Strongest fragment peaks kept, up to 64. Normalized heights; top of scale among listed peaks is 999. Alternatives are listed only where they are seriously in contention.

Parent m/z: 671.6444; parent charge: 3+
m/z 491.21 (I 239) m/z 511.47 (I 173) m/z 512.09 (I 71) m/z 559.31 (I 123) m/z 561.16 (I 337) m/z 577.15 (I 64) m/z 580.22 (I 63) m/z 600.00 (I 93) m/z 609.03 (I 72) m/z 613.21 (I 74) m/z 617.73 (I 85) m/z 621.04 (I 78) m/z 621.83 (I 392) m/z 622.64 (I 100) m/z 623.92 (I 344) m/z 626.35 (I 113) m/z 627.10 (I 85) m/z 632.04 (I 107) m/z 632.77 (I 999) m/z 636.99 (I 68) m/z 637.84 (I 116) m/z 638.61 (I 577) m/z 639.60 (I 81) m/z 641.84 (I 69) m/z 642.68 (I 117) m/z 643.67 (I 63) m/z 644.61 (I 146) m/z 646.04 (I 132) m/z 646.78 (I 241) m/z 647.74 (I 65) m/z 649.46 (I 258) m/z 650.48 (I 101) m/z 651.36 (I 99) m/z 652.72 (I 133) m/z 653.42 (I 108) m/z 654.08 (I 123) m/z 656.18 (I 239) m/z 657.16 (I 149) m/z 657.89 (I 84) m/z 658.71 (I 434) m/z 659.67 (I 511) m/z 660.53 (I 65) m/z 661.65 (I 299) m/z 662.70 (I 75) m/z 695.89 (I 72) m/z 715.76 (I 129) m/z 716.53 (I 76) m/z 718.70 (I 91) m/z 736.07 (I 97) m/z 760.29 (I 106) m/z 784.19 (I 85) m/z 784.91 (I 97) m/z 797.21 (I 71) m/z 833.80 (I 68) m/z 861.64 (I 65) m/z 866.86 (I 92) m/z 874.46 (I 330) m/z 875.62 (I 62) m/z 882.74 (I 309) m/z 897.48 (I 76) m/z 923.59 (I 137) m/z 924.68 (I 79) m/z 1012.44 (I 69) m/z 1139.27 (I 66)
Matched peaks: 559.31 y5, 561.16 b10-H2O 2+, 621.83 b12-H3PO4 2+, 638.61 prec-H3PO4 3+, 658.71 y12 2+, 760.29 y7, 784.91 b15-H3PO4 2+, 833.80 b15 2+, 866.86 y16 2+, 874.46 y8, 875.62 y8 iso1, 923.59 y17 2+
Top hit: S(+79.97)NSLSEQLTVNSNPDTVK, probability 45% or SNS(+79.97)LSEQLTVNSNPDTVK, probability 20% or SNSLS(+79.97)EQLTVNSNPDTVK, probability 20% or SNSLSEQLT(+79.97)VNSNPDTVK, probability 5%
Neutral mass: 2011.911 Da

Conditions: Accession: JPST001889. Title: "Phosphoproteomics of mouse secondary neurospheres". Taxon: Mus musculus. The sample: material: secondary neurospheres (neural stem cells). The peptides result from digestion with trypsin. Instrument: LTQ Orbitrap. MS2 resolution: low (0.5 m/z tolerance).